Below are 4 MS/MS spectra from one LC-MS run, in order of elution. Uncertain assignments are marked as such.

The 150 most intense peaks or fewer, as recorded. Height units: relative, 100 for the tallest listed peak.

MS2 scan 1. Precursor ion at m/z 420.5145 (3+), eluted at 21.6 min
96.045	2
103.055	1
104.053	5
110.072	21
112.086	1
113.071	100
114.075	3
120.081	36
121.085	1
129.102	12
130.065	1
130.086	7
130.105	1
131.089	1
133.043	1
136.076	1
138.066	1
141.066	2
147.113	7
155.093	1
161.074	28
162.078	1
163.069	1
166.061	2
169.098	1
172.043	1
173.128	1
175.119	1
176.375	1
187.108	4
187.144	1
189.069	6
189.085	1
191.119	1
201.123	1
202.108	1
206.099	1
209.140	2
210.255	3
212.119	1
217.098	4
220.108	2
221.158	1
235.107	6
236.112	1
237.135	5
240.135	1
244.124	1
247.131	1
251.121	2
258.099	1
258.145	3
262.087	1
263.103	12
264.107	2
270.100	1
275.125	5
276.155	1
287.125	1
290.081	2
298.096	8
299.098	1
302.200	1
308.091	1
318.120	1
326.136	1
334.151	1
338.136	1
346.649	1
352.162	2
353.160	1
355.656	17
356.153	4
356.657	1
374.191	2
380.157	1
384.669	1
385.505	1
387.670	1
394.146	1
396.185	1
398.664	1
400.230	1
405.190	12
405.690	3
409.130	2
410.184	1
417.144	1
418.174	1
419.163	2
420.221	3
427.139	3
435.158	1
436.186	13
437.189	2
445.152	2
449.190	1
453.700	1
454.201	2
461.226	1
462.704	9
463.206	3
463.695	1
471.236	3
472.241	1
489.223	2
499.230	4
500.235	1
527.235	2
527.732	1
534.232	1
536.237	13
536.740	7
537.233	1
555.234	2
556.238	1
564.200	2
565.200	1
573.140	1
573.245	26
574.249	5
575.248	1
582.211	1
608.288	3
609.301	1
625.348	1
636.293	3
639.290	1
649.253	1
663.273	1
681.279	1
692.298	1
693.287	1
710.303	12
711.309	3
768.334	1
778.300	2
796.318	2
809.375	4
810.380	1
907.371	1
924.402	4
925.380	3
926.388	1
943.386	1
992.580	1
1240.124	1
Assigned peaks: y1 +K (147.113) | y2 +E (276.155) | y3 +C[Carbamidomethyl] (436.186) | y4 +H (573.245) | y4²⁺ (287.125) | y5 +H (710.303) | y5²⁺ (355.656) | y6 +V (809.375) | y6²⁺ (405.190) | y7 +D (924.402) | y7²⁺ (462.704) | y8²⁺ +F (536.237) | b2 +GM (189.069) | y1-H2O (129.102) | y1-NH3 (130.086) | y2-H2O (258.145) | y3-H2O (418.174) | y4-H2O (555.234) | y5-H2O (692.298) | y5-H2O²⁺ (346.649) | y6-H2O²⁺ (396.185) | y7-NH3 (907.371) | y7-H2O²⁺ (453.700) | y8-H2O²⁺ (527.235) | a2 (161.074) | internal VH-CO (209.140) | internal FD-CO (235.107) | internal VH (237.135) | internal HH-CO (247.131) | internal C[Carbamidomethyl]E-CO (262.087) | internal FD (263.103) | internal HC[Carbamidomethyl]-CO (270.100) | internal HH (275.125) | internal C[Carbamidomethyl]E (290.081) | internal HC[Carbamidomethyl] (298.096) | internal DVH (352.162) | internal VHH (374.191) | internal MFD (394.146) | internal HC[Carbamidomethyl]E-H2O (409.130) | internal HC[Carbamidomethyl]E (427.139) | internal HHC[Carbamidomethyl] (435.158) | internal DVHH (489.223) | internal FDVH (499.230) | internal HHC[Carbamidomethyl]E (564.200) | immonium M (104.053) | immonium H (110.072) | immonium F (120.081) | immonium C(cam) (133.043) | immonium F iso1 (121.085) | y1-H2O iso1 (130.105) | y1-NH3 iso1 (131.089) | a2 iso1 (162.078) | internal FD-CO iso1 (236.112) | internal FD iso1 (264.107) | internal HC[Carbamidomethyl] iso1 (299.098) | y6²⁺ iso1 (405.690) | y3 iso1 (437.189) | y7²⁺ iso1 (463.206) | internal FDVH iso1 (500.235) | y8-H2O²⁺ iso1 (527.732) | y8²⁺ iso1 (536.740) | y4-H2O iso1 (556.238) | internal HHC[Carbamidomethyl]E iso1 (565.200) | y4 iso1 (574.249) | y4 iso2 (575.248) | y5 iso1 (711.309) | y6 iso1 (810.380)
Matches:
- GMFDVHHC[Carbamidomethyl]EK, probability 99%

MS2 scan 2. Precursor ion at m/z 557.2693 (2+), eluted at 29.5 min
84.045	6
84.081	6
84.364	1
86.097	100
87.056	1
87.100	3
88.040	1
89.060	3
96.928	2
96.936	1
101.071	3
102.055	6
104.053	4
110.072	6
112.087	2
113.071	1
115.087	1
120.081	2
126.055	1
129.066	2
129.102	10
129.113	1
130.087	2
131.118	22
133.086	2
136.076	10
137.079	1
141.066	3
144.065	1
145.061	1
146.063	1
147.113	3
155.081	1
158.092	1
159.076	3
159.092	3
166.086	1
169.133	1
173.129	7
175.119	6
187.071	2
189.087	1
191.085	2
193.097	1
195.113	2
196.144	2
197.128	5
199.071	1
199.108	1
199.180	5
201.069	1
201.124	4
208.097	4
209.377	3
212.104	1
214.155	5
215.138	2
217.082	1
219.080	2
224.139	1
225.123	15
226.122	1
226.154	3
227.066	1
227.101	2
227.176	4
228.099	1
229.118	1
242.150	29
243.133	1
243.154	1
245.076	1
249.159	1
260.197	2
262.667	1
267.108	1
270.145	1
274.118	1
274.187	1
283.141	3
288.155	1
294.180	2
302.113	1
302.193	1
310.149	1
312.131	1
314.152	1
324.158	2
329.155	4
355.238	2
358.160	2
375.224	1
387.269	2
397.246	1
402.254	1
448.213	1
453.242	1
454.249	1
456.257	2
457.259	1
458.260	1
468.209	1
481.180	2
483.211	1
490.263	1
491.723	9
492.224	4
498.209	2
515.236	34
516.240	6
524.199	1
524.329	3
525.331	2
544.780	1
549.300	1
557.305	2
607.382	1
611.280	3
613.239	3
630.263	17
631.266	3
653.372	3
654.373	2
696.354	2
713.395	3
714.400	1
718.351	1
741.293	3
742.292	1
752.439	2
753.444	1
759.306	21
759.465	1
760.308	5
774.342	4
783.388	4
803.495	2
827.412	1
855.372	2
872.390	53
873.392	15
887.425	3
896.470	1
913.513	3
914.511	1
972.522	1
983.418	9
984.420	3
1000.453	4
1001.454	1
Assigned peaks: y1 +R (175.119) | y3 +N[Ammonia-loss]G (329.155) | y4 +W (515.236) | y5 +D (630.263) | y6 +E (759.306) | y7 +L (872.390) | y8 +Q (1000.453) | b2 +IQ (242.150) | b3 +L (355.238) | y1-NH3 (158.092) | y3-NH3 (312.131) | y4-NH3 (498.209) | y5-NH3 (613.239) | y6-H2O (741.293) | y8-NH3 (983.418) | y8-H2O²⁺ (491.723) | b2-H2O (224.139) | b2-NH3 (225.123) | a2 (214.155) | internal LE-CO (215.138) | internal ED-CO (217.082) | internal ED-H2O (227.066) | internal LE (243.133) | internal ED (245.076) | internal DW-CO (274.118) | internal DW (302.113) | internal LED (358.160) | immonium E-H2O (84.045) | immonium L/I (86.097) | immonium D (88.040) | immonium Q (101.071) | immonium E (102.055) | immonium R-NH3 (112.087) | immonium R (129.113) | immonium W (159.092) | immonium L/I iso1 (87.100) | b2 iso1 (243.154) | y8-H2O²⁺ iso1 (492.224) | y4 iso1 (516.240) | y5 iso1 (631.266) | y6-H2O iso1 (742.292) | y6 iso1 (760.308) | y7 iso1 (873.392) | y8-NH3 iso1 (984.420) | y8 iso1 (1001.454)
Matches:
- IQLEDWN[Ammonia-loss]GR, probability 70%

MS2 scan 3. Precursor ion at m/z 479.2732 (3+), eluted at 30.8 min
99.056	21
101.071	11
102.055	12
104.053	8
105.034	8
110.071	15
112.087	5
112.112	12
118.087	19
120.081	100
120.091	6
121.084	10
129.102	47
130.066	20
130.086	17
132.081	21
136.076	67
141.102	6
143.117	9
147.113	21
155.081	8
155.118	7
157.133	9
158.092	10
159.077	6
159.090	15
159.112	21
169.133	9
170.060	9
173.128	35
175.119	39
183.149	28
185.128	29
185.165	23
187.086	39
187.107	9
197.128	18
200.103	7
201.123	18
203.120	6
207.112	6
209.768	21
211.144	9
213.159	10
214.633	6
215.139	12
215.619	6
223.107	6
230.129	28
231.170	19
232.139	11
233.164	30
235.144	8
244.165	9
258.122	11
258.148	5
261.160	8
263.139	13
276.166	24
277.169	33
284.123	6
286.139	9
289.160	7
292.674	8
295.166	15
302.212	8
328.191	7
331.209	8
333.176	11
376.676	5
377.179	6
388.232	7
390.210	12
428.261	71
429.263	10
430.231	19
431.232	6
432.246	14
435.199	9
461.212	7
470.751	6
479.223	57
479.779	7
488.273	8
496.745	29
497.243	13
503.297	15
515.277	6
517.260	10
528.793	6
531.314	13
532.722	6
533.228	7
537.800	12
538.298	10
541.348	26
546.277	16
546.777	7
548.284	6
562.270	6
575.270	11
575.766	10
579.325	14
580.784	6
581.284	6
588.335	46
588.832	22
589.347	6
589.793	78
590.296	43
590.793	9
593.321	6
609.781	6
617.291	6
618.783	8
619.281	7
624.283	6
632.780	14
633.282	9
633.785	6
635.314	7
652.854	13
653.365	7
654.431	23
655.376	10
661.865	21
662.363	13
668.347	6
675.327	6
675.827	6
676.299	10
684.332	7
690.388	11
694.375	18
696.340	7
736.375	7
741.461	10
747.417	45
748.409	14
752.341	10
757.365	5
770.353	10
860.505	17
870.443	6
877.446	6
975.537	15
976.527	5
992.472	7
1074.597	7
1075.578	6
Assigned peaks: y1 +R (175.119) | y2 +G (232.139) | y3 +V (331.209) | y4 +P (428.261) | y4²⁺ (214.633) | y5 +L (541.348) | y6 +L (654.431) | y7 +S (741.461) | y9 +D[Dehydrated]H (975.537) | y9²⁺ (488.273) | y10 +V (1074.597) | y10²⁺ (537.800) | y11²⁺ +T (588.335) | y12²⁺ +F (661.865) | b2 +IF (261.160) | y1-NH3 (158.092) | y8-H2O (860.505) | y11-H2O²⁺ (579.325) | y12-H2O²⁺ (652.854) | b8-H2O (877.446) | a2 (233.164) | internal TVD[Dehydrated]H (435.199) | immonium H (110.071) | immonium R-NH3 (112.087) | immonium F (120.081) | immonium F iso1 (121.084) | y4 iso1 (429.263) | y10²⁺ iso1 (538.298) | y11²⁺ iso1 (588.832) | y12²⁺ iso1 (662.363)
Matches:
- IFTVD[Dehydrated]HSLLPVGR, probability 65%
- IFTVDHS[Dehydrated]LLPVGR, probability 20%

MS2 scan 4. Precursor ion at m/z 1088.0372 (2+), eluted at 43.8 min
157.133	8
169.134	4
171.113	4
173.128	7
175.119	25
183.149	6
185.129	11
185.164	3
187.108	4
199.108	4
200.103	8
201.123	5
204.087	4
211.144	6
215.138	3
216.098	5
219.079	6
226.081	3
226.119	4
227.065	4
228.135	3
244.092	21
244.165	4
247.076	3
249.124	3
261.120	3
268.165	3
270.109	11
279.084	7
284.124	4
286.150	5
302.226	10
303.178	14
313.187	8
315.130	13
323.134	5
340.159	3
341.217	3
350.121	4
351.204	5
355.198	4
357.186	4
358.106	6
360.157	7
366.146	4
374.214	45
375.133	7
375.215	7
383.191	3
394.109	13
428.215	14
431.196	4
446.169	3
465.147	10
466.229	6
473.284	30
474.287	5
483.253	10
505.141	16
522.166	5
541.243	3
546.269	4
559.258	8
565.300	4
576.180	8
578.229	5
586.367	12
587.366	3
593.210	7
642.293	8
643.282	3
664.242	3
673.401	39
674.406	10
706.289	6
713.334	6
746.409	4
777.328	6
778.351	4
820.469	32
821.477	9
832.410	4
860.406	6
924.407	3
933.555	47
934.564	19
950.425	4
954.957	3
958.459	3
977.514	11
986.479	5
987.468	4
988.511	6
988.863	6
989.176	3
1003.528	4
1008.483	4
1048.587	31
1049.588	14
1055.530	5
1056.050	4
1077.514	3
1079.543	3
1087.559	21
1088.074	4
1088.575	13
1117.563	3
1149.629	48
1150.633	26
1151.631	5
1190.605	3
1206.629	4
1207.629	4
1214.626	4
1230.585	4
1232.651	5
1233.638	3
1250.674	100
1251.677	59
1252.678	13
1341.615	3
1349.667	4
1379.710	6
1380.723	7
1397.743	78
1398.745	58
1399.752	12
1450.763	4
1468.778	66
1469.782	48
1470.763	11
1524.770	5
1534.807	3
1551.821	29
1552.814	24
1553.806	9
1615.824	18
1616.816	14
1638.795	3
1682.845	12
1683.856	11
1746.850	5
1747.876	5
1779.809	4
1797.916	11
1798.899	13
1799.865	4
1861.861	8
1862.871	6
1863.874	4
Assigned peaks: y1 +R (175.119) | y2 +Q (303.178) | y3 +A (374.214) | y4 +V (473.284) | y5 +L (586.367) | y6 +S (673.401) | y7 +F (820.469) | y8 +L (933.555) | y9 +D (1048.587) | y10 +T (1149.629) | y11 +T (1250.674) | y12 +F (1397.743) | y13 +A (1468.778) | y14 +M[Oxidation] (1615.824) | y15 +M (1746.850) | b2 +LA (185.129) | b3 +Q (313.187) | b4 +D (428.215) | b5 +M (559.258) | b6 +M[Oxidation] (706.289) | b7 +A (777.328) | y2-NH3 (286.150) | y3-NH3 (357.186) | y11-NH3 (1233.638) | y12-NH3 (1380.723) | y13-H2O (1450.763) | y14-CH4SO (1551.821) | y17-H2O²⁺ (986.479) | b5-H2O (541.243) | b6-CH4SO (642.293) | b7-CH4SO (713.334) | a2 (157.133) | p-CH4SO²⁺ (1055.530) | internal VA (171.113) | internal SL-CO (173.128) | internal AQ (200.103) | internal SL (201.123) | internal QD-CO (216.098) | internal M[Oxidation]A (219.079) | internal QD (244.092) | internal DM (247.076) | internal FT (249.124) | internal MM[Oxidation] (279.084) | internal AQD (315.130) | internal MM[Oxidation]A (350.121) | internal M[Oxidation]AF (366.146) | internal QDM (375.133) | internal DMM[Oxidation] (394.109) | internal AQDM (446.169) | internal DMM[Oxidation]A (465.147) | internal QDMM[Oxidation] (522.166) | y3 iso1 (375.215) | y4 iso1 (474.287) | y5 iso1 (587.366) | y6 iso1 (674.406) | y7 iso1 (821.477) | y8 iso1 (934.564) | y9 iso1 (1049.588) | y10 iso1 (1150.633) | y10 iso2 (1151.631) | y11 iso1 (1251.677) | y11 iso2 (1252.678) | y12 iso1 (1398.745) | y12 iso2 (1399.752) | y13 iso1 (1469.782) | y14-CH4SO iso1 (1552.814) | y14-CH4SO iso2 (1553.806) | y14 iso1 (1616.816)
Matches:
- LAQDMM[Oxidation]AFTTDLFSLVAQR picked at isotope +1, probability 99%

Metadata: The biological material was derived from Ursus arctos arctos. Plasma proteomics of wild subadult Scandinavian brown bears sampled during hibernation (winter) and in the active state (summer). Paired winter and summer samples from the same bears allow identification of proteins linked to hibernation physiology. Recorded for this sample: material: blood plasma (EDTA); extract: 50K MWCO filter permeate. Digestion enzyme: trypsin. Peptides were fragmented with HCD and the spectra were recorded on Q Exactive HF.